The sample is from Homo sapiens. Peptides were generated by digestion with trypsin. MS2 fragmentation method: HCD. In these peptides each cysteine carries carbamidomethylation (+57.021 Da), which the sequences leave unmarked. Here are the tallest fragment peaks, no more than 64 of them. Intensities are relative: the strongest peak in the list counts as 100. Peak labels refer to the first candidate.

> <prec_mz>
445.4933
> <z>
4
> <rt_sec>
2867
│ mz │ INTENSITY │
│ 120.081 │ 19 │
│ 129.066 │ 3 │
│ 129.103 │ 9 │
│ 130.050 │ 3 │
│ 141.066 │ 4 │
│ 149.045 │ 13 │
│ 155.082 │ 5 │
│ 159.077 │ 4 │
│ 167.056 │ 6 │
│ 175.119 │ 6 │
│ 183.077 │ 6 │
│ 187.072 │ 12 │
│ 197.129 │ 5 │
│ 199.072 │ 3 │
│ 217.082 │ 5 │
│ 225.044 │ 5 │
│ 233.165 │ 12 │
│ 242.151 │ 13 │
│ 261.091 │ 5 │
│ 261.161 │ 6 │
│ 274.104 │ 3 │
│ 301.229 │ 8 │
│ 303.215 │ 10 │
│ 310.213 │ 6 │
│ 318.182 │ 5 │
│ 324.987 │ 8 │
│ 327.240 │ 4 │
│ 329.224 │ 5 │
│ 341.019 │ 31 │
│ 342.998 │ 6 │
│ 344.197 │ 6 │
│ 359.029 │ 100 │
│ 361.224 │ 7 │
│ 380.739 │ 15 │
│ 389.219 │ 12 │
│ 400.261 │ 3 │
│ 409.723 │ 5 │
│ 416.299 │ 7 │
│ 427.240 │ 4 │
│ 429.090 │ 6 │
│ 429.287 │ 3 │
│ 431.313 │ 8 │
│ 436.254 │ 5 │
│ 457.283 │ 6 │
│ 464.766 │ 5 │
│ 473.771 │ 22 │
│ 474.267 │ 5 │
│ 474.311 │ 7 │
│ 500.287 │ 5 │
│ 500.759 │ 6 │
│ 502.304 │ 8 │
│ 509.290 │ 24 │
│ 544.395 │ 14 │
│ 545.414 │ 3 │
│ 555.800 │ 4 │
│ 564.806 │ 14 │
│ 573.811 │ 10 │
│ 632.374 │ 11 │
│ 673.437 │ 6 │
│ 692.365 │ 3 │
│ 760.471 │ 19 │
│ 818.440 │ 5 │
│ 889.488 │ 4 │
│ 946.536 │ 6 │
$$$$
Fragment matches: 120.08 [immonium F]; 129.10 [y1-18]; 233.17 [a2]; 242.15 [internal-LAG]; 261.16 [b2]; 274.10 [internal-GES]; 303.22 [y2]; 361.22 [a4]; 380.74 [y6(2+)]; 389.22 [b4]; 431.31 [y3]; 436.25 [y7-18(2+)]; 464.77 [y8-18(2+)]; 473.77 [y8(2+)]; 474.31 [a5]; 500.29 [y9-18(2+)]; 502.30 [b5]; 509.29 [y9(2+)]; 544.40 [y4]; 564.81 [y10-18(2+)]; 573.81 [y10(2+)]; 673.44 [y5]; 760.47 [y6]; 946.54 [y8]
Best candidate: FLAGLMEAGESELKRK (0.99)
PTMs: none
Error: +2.5 ppm
Intensity explained: 43%
Cleavages seen: 11 of 15
Source protein: T-cell surface glycoprotein CD1e, membrane-associated (CD1E, P15812)
Position in protein: 193-208